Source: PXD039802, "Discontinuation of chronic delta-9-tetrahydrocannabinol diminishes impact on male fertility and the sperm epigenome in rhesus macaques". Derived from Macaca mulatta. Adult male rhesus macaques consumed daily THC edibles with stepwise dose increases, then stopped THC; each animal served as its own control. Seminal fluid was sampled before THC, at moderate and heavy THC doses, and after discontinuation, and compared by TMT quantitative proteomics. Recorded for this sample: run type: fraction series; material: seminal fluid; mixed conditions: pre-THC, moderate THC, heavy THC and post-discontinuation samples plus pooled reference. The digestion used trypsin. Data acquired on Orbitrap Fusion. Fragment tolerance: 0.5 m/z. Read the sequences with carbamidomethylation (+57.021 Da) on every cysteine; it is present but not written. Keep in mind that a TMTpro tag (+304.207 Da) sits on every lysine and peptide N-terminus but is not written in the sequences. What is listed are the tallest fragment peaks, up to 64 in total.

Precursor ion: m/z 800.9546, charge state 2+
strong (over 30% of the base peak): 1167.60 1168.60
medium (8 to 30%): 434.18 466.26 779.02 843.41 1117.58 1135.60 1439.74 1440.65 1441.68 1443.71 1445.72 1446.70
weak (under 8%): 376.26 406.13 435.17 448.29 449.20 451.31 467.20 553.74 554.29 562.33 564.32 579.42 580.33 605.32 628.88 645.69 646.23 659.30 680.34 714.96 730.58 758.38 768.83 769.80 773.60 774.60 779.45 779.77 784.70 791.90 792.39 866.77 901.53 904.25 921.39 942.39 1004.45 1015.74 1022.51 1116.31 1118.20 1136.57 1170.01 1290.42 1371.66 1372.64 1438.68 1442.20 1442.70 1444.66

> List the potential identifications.
  EPQVYTLPPPR: high

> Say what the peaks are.
  466.26 y4
  579.42 y5
  680.34 y6
  843.41 y7
  1167.60 y10
  434.18 b1
  659.30 b3
  758.38 b4
  921.39 b5
  1022.51 b6
  1135.60 b7
  448.29 y4-H2O
  449.20 y4-NH3
  562.33 y5-NH3
  1004.45 b6-H2O
  1117.58 b7-H2O
  406.13 a1
  791.90 precursor-H2O++
  435.17 b1 13C
  467.20 y4 13C
  580.33 y5 13C
  1136.57 b7 13C
  1168.60 y10 13C